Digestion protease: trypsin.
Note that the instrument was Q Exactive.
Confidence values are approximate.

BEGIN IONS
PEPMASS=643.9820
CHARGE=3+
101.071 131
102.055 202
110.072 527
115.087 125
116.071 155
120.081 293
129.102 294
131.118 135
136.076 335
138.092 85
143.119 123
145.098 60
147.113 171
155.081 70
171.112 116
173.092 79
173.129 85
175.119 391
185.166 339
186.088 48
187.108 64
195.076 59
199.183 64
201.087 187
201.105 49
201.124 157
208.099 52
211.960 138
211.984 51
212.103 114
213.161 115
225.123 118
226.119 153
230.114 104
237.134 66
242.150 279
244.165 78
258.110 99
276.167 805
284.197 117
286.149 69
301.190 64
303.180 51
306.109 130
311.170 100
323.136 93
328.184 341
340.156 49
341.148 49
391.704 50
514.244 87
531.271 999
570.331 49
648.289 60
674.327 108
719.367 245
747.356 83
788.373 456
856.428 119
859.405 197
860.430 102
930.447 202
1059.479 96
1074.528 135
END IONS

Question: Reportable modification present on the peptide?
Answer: Yes. Modification entry: methylation on E13.

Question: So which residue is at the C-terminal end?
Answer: The residue is arginine (R).

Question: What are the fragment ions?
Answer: 175.119 y1; 303.180 y2; 531.271 y4; 674.327 y5; 788.373 y6; 859.405 y7; 930.447 y8; 1059.479 y9; 242.150 b2; 570.331 b5; 286.149 y2-17; 514.244 y4-17; 225.123 b2-17; 311.170 b3-18; 301.190 a3; 101.071 imm(Q); 102.055 imm(E)

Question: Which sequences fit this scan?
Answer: LQSLQETAEAANE[Methyl]PMQR [strong]